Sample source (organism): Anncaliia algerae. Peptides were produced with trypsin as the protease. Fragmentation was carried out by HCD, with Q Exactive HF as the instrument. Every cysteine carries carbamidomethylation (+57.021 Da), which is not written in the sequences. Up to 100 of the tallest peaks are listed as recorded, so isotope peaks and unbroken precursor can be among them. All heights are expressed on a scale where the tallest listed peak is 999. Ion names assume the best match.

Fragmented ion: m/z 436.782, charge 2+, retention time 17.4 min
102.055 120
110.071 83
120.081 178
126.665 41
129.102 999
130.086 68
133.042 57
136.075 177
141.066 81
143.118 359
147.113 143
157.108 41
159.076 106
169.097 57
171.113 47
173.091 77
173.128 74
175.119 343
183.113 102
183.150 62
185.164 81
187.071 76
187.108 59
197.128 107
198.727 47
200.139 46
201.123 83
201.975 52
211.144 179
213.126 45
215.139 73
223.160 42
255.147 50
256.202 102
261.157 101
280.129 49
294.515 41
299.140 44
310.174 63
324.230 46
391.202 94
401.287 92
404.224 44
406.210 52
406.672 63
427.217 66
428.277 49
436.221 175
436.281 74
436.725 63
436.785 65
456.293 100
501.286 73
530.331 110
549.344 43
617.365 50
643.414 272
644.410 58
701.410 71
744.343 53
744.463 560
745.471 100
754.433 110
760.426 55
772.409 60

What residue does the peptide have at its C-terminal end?
R, that is, arginine.

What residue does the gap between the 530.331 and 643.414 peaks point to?
The step is 113.083; leucine or isoleucine (L/I) has residue mass 113.084 and matches it.

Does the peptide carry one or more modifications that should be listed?
No, none to report.

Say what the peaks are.
175.12 y1
401.29 y3
530.33 y4
643.41 y5
744.46 y6
157.11 y1-18
213.13 b2-17
436.79 precursor^2
102.06 E immonium
745.47 y6 M+1

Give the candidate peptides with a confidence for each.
{"KTLELLR": "98%"}

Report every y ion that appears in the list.
y1, y3, y4, y5 and y6.

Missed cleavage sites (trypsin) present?
Missed after K1; count 1.

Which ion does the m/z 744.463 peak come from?
That peak, m/z 744.463, is y6: the last 6 residues (TLELLR), charge 1+.

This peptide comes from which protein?
Ribosomal protein L30P (H312_02531, A0A059EYW2), residues 100 to 106.